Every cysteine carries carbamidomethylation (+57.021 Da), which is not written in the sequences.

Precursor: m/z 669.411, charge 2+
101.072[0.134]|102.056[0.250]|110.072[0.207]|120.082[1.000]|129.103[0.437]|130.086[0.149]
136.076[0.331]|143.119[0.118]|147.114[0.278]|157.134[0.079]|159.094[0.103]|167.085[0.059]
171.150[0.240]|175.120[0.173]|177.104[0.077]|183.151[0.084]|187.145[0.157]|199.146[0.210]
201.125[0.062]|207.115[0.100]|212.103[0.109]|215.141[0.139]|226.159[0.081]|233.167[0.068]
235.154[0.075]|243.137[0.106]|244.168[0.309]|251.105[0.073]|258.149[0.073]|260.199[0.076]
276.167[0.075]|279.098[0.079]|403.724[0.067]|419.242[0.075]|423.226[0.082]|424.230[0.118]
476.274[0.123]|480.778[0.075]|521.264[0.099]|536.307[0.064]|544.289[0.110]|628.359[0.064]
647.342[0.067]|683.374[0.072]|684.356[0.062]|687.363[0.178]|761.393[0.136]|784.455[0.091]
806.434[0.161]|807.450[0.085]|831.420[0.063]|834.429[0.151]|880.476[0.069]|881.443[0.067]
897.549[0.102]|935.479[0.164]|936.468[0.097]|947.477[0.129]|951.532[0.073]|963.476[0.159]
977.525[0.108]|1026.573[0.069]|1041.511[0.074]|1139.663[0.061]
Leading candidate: VVLELK(+27.99)ADVVPK [0.90]
Mods: formylation on K6; Chemical formula: C62H108N14O18; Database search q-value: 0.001; Source protein: Peptidyl-prolyl cis-trans isomerase F, mitochondrial (PPIF, P30405); Residues: 62-73; Protein's organism: Homo sapiens; Precursor neutral mass: 1336.807 Da
Fragment annotation: 147.11: y1, 244.17: y2, 628.36: y6, 784.46: y7, 897.55: y8, 1026.57: y9, 1139.66: y10, 199.15: b2, 129.10: y1-H2O, 130.09: y1-NH3, 171.15: a2, 102.06: imm. E

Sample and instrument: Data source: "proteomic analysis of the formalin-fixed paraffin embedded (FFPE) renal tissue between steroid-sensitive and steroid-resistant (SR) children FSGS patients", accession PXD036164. Biological source: Homo sapiens. Experimental condition: material: kidney biopsy, formalin-fixed paraffin-embedded; clinical group: focal segmental glomerulosclerosis (children). Peptides were produced with trypsin as the protease. Fragmentation was carried out by HCD, with Q Exactive HF as the instrument.